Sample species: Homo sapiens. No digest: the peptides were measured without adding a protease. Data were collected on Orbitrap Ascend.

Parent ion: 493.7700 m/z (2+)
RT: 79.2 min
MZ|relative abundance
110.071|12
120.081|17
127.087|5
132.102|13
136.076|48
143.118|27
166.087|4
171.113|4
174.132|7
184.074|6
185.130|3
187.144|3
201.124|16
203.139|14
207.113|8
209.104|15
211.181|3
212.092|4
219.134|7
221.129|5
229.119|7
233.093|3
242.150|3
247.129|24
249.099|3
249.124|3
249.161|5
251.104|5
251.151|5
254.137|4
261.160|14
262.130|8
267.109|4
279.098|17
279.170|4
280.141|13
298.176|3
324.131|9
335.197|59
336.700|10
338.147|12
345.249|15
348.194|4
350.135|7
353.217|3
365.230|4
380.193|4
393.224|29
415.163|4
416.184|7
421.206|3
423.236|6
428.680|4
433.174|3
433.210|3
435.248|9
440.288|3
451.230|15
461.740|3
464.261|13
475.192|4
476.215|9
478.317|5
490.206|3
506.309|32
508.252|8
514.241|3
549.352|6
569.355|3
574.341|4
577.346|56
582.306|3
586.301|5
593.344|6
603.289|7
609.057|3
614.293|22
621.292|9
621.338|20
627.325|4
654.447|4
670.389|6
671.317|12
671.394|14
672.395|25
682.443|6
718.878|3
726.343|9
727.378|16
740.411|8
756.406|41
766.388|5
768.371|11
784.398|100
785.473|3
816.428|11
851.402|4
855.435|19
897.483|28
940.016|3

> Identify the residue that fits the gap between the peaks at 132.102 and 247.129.
The residue matching the gap of 115.027 is aspartate (D), residue mass 115.027.

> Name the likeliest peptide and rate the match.
HAAIIAYDL
Estimated probability: 99%

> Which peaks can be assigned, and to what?
Imm-H = 110.07, y1 = 132.10, Imm-Y = 136.08, b2 = 209.10, y2-H2O = 229.12, y2 = 247.13, b3-H2O = 262.13, b3 = 280.14, IAY internal = 348.19, AYD internal = 350.14, a4 = 365.23, b4 = 393.22, a5 = 478.32, b5 = 506.31, a6 = 549.35, b6 = 577.35, b7 = 740.41, b8 = 855.44

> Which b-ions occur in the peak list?
b2, b3, b4, b5, b6, b7 and b8.

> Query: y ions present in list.
y1 and y2.

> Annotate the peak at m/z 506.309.
At m/z 506.309 the ion is b5, which denotes the first 5 residues (HAAII), charge 1+.

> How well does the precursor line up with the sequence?
The expected m/z is 493.7689, making the error +2.2 ppm.